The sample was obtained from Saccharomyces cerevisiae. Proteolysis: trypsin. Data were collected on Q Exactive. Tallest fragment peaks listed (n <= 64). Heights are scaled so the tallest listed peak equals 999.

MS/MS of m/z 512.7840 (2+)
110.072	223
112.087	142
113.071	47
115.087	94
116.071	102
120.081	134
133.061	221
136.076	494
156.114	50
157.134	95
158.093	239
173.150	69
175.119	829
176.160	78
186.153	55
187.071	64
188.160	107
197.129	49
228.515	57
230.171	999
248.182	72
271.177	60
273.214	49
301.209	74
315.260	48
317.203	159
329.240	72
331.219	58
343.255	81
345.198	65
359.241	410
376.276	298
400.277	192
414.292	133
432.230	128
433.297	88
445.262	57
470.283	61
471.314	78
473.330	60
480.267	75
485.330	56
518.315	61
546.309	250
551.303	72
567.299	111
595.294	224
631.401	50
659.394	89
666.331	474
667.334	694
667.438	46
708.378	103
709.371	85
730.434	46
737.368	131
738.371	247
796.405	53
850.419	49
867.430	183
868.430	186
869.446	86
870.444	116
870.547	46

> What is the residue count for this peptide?
Length: 7 residues.

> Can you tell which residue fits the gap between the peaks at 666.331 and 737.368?
gap=71.037; residue=alanine (A); residue mass=71.037

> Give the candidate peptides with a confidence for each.
- [+229.1629]-SYADALR [0.98]

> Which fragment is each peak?
- 230.171: intact tag
- 175.119: y(1)
- 136.076: imm. Y
- 666.331: b(4)
- 359.241: y(3)
- 158.093: y(1)-NH3
- 317.203: b(1)
- 112.087: imm. R-NH3
- 737.368: b(5)
- 709.371: a(5)
- 480.267: b(2)
- 551.303: b(3)
- 271.177: y(2)-NH3

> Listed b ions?
b1, b2, b3, b4 and b5.

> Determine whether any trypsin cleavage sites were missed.
There are none.